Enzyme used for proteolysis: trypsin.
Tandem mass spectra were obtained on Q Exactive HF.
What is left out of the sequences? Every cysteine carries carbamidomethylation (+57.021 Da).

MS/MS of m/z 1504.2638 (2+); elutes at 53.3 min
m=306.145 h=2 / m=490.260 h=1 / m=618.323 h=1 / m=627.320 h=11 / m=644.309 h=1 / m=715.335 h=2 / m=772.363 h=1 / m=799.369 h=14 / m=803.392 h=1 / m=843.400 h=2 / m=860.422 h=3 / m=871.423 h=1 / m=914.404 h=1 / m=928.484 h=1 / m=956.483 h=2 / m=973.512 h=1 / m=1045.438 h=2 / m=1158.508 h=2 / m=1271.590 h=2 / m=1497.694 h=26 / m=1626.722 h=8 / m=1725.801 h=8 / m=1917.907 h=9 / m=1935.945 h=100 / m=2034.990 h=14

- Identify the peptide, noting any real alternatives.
  YAAIAQNAGLVPIVEPEILMDGDHSIDR
Probability: 99%

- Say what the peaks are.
  m/z 306.145: b3
m/z 490.260: b5
m/z 618.323: b6
m/z 627.320: y5
m/z 715.335: b7-NH3
m/z 799.369: y7
m/z 803.392: b8
m/z 843.400: b9-NH3
m/z 860.422: b9
m/z 914.404: y8
m/z 956.483: b10-NH3
m/z 973.512: b10
m/z 1045.438: y9
m/z 1158.508: y10
m/z 1271.590: y11
m/z 1497.694: y13
m/z 1626.722: y14
m/z 1725.801: y15
m/z 1917.907: y17-H2O
m/z 1935.945: y17
m/z 2034.990: y18

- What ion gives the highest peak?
  It is y17 at m/z 1935.945: the last 17 residues (PIVEPEILMDGDHSIDR), charge 1+.

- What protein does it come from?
  Fructose-bisphosphate aldolase (PPAR00522_LOCUS4779, A0A7S0USX9, Polytomella parva), residues 33 to 60.